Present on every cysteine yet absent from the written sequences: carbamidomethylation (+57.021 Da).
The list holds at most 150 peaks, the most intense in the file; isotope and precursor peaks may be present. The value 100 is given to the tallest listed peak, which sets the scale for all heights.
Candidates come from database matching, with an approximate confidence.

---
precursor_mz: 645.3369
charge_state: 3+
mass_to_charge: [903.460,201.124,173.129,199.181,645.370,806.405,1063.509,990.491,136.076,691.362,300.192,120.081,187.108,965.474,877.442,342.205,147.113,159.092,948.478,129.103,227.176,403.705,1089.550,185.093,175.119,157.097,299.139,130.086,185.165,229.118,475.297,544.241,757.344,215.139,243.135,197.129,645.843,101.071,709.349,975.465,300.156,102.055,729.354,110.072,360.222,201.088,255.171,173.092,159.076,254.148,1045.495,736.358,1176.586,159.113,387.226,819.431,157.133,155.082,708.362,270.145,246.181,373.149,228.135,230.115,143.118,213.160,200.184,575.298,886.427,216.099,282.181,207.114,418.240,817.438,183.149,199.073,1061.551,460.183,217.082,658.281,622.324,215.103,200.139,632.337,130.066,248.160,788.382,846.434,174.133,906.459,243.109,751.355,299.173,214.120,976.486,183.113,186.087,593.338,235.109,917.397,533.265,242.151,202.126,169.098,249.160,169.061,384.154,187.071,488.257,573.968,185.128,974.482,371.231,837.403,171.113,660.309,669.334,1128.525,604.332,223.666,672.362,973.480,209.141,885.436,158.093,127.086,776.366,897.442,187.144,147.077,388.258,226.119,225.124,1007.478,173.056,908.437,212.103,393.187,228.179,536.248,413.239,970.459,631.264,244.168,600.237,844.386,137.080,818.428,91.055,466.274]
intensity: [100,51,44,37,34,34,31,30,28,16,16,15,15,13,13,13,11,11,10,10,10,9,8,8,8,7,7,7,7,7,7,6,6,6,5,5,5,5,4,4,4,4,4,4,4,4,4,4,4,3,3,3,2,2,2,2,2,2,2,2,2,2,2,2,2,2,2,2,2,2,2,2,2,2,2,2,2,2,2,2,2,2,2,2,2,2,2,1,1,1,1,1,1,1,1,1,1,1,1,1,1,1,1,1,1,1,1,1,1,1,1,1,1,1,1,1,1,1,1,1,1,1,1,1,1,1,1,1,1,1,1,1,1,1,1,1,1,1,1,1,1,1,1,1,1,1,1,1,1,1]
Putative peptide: LLMESLALADASDESLAGK
Confidence in the match: probable
Could also be: n/a
Modifications: none
Elemental formula: C82H140N20O31S
Calculated mass: 1932.9714 Da
Intensity explained: 23%
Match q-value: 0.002
Protein match: Uncharacterized protein (SMACR_04066, A0A8S8ZYB1)
Residues: 1364-1382
Organism: Sordaria macrospora
Precursor neutral mass: 1932.989 Da
Stretches of unproven order: M3-A7, A9-D10, S12-D13, L16-G18
Explained peaks:
ion	m/z
a2	199.181
y8	806.405
y11	1063.509
y2-NH3	187.108
y9	877.442
y1	147.113
b2	227.176
y8^2	403.705
y1-NH3	130.086
y5	475.297
Imm-E	102.055
y11-H2O	1045.495
y12	1176.586
a2 isotope	200.184
y8-H2O	788.382
y4-NH3	371.231
y6	604.332
y4	388.258
b2 isotope	228.179

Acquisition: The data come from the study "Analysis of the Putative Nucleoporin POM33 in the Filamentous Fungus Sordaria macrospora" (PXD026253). Material from Sordaria macrospora was analysed. Sample conditions: material: mycelium; medium: biomalt maize medium (BMM), liquid; time: 3 days growth; extract: anti-TagRFP-T pulldown, in-gel tryptic digest. Enzymatic digestion was performed using trypsin. The measurements were made on Q Exactive HF. Note that fragments of known charge are reported as if singly charged.